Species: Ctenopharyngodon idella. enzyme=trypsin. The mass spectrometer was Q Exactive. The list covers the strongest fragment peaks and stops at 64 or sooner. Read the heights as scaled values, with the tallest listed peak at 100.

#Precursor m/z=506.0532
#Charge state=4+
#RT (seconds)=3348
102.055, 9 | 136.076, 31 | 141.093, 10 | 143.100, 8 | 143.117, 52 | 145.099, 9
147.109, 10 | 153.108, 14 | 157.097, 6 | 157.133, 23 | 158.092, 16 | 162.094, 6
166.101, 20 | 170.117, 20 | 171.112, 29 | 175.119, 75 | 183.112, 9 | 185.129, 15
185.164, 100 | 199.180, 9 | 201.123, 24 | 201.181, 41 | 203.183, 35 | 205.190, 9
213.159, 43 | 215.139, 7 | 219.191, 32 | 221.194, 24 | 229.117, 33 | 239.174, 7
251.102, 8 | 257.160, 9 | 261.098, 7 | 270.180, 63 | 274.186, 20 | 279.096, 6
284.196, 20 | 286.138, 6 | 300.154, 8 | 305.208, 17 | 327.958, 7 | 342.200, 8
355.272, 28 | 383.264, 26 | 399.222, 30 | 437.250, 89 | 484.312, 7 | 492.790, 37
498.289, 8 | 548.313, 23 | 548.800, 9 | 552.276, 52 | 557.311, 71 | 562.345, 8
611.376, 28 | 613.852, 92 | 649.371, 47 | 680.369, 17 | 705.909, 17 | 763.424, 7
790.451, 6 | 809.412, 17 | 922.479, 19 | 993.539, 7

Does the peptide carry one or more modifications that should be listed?
Yes, it bears an iTRAQ 8-plex tag on K11.

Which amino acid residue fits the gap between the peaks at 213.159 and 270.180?
The gap is 57.021, which matches glycine (G), residue mass 57.021.

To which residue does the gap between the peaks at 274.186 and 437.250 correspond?
The spacing comes out at 163.064. That corresponds to tyrosine (Y), residue mass 163.063.

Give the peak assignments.
102.055 immonium E; 136.076 immonium Y; 143.117 internal-GL-CO; 157.097 internal-VG; 157.133 internal-LA-CO; 158.092 y1-NH3; 171.112 internal-GL; 175.119 y1; 185.129 internal-LA; 185.164 a2; 201.123 internal-LD-CO; 213.159 b2; 229.117 internal-LD; 251.102 internal-DY-CO; 257.160 y2-NH3; 270.180 b3; 274.186 y2; 279.096 internal-DY; 284.196 internal-GLL; 300.154 internal-DLA; 342.200 internal-LLD; 355.272 a4; 383.264 b4; 399.222 internal-GLLD; 437.250 y3; 492.790 y5 2+; 548.313 y6-H2O 2+; 548.800 y6-NH3 2+; 552.276 y4; 557.311 y6 2+; 562.345 internal-EK[+304.2054]; 611.376 b6; 613.852 y7 2+; 649.371 y8 2+; 705.909 y9 2+; 763.424 y10 2+

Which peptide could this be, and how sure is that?
LVGLLDLALEK[+304.2054]DYVR
Match probability: 99%
Not ruled out: none found